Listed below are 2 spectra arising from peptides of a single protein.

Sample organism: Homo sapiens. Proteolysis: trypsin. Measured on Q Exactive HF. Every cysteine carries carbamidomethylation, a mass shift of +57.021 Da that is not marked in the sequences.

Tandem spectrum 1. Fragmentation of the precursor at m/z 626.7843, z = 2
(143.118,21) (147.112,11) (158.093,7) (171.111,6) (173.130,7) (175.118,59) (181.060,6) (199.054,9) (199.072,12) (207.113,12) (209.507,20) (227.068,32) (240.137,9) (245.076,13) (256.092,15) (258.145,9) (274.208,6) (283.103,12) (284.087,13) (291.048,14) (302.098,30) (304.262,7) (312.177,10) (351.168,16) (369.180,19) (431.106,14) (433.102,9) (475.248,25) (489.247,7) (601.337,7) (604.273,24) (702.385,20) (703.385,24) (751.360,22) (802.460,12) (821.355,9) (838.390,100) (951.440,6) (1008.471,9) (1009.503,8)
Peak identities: y1+ +R at 175.118, y2+ +H at 312.177, y3+ +Y at 475.248, y4+ +E at 604.273, y5+ +F at 751.360, y6+ +S at 838.390, y8+ +GI at 1008.471, b2+ +ED at 245.076, b3+ +G at 302.098, y1-NH3+ at 158.093, y6-NH3+ at 821.355, b2-H2O+ at 227.068, b3-H2O+ at 284.087, GI-CO internal at 143.118, GI internal at 171.111, GIS internal at 258.145
Best candidate: EDGISFEYHR
Estimated probability: 99%

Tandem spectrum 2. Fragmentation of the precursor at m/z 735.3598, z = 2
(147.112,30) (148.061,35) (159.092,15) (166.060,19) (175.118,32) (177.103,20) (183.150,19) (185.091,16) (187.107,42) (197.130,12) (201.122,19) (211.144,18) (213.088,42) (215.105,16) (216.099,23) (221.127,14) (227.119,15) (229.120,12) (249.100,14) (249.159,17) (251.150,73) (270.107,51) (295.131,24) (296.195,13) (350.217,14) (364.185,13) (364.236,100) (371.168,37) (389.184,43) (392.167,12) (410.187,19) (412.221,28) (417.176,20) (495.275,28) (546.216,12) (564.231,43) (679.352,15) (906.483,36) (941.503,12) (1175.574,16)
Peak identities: y1+ +E at 148.061, y2+ +F at 295.131, y5+ +PDG at 564.231, b2+ +IH at 251.150, b3+ +I at 364.236, b4+ +M at 495.275, b6+ +PS at 679.352, b8+ +LN at 906.483, b11+ +PDG at 1175.574, y5-H2O+ at 546.216, PDG internal at 270.107, PSLN internal at 412.221, PDGF internal at 417.176
Best candidate: IHIMPSLNPDGFE
Estimated probability: 99%

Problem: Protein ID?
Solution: Carboxypeptidase E (CPE, P16870).

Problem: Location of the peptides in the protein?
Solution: EDGISFEYHR (46-55), IHIMPSLNPDGFE (151-163).

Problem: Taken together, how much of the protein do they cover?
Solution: Coverage: 23 of 476 residues, 5%.